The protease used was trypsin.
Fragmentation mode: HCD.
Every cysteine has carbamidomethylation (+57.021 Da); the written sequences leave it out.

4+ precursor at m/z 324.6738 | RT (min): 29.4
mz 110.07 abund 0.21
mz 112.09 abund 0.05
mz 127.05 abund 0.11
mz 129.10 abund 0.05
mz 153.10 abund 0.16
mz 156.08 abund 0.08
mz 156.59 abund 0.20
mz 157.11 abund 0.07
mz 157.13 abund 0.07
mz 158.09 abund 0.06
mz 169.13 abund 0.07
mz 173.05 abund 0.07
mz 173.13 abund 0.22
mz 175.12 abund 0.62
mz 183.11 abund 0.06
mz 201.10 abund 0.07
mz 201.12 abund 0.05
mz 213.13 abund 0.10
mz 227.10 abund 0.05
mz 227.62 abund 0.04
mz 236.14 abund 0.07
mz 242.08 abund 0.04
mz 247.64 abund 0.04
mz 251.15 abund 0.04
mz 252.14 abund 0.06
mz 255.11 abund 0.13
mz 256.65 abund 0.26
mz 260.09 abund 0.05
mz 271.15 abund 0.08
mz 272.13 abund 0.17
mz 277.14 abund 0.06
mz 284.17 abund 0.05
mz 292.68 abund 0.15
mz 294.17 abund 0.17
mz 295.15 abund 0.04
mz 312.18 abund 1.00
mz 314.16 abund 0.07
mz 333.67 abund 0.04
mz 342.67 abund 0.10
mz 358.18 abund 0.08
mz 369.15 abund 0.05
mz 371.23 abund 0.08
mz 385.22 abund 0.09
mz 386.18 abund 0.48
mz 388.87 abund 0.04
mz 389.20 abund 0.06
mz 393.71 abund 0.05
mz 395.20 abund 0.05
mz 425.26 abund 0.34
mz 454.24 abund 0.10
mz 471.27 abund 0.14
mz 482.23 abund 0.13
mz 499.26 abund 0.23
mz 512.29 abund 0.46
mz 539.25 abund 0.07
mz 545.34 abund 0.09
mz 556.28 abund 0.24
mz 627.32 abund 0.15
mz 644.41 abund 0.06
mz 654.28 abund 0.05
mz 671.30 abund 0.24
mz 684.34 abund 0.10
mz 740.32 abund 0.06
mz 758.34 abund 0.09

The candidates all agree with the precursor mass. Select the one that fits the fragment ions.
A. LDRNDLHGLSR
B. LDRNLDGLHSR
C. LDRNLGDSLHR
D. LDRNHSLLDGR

C. Matching the b and y ions to the spectrum gives 3 for A, 7 for B, 13 for C and 3 for D.

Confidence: almost certain, 99%
Annotated peaks:
175.12 y1 +R
312.18 y2 +H
156.59 y2(2+)
425.26 y3 +L
213.13 y3(2+)
512.29 y4 +S
256.65 y4(2+)
627.32 y5 +D
314.16 y5(2+)
684.34 y6 +G
342.67 y6(2+)
385.22 b3 +LDR
499.26 b4 +N
157.11 y1-H2O
158.09 y1-NH3
294.17 y2-H2O
295.15 y2-NH3
247.64 y4-H2O(2+)
333.67 y6-H2O(2+)
482.23 b4-NH3
201.12 a2
471.27 a4
173.05 internal GD
242.08 internal GDS-H2O
251.15 internal LH
260.09 internal GDS
271.15 internal RN
272.13 internal DR
386.18 internal DRN
110.07 imm(H)
112.09 imm(R-NH3)